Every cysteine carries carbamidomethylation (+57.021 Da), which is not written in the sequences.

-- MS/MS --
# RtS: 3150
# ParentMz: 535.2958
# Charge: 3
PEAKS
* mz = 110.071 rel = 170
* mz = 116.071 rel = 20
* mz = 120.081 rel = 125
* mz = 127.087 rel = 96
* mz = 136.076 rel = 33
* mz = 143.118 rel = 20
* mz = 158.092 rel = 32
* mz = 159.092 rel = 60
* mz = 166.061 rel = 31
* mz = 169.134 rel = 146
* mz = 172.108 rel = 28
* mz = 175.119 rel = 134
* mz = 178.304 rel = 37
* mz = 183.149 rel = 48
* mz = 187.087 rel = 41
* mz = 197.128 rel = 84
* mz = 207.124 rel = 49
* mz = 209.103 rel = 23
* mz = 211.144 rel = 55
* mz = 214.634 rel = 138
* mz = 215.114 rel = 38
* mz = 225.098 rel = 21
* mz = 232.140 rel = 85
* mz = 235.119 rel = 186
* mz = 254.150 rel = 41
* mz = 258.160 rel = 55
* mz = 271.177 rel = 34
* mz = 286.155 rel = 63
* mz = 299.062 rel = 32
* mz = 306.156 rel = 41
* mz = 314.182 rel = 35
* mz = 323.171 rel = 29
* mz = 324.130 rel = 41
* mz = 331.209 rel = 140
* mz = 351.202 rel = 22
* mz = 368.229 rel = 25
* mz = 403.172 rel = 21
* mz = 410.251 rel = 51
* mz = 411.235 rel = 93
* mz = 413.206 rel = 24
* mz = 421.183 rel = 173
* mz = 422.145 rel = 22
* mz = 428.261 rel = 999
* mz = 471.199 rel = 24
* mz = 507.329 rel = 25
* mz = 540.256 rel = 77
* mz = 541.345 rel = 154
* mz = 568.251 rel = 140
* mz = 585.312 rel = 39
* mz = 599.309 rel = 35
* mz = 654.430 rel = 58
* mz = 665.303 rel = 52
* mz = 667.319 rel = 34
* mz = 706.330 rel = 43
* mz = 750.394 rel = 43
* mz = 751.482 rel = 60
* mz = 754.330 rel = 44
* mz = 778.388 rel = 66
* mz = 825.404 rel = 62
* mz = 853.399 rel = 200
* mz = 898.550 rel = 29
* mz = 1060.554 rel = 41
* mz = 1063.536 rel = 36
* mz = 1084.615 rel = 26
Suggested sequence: VWPHADFPLIPVGR
Certainty: high
Modified residues: none | Formula: C78H114N20O17 | Calculated mass: 1602.8671 Da | Cleavages seen: 10 of 13 | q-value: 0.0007 | Measured neutral mass: 1602.866 Da | Residues the ladder does not order: V1-W2, P3-H4, A5-D6
Ion assignments:
110.071 → immonium H
120.081 → immonium F
158.092 → y1-NH3
159.092 → immonium W
169.134 → int PV-CO
175.119 → y1
183.149 → int PL-CO
197.128 → int PV
207.124 → int PH-CO
209.103 → int HA
211.144 → int PL
214.634 → y4^2+
215.114 → y2-NH3
232.140 → y2
235.119 → int PH
254.150 → int PVG
258.160 → a2
271.177 → y5^2+
286.155 → b2
306.156 → int PHA
314.182 → y3-NH3
324.130 → int HAD
331.209 → y3
410.251 → y4-H2O
411.235 → y4-NH3
421.183 → int PHAD
428.261 → y4
471.199 → int HADF
541.345 → y5
568.251 → int PHADF
654.430 → y6
665.303 → int PHADFP
706.330 → b6
751.482 → y7
825.404 → a7
853.399 → b7
898.550 → y8
1063.536 → b9
1084.615 → y10

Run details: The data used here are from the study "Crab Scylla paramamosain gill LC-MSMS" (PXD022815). The biological source of the sample is Scylla paramamosain. Proteins were digested with trypsin. Peptides were fragmented with HCD and the spectra were recorded on Orbitrap Fusion Lumos.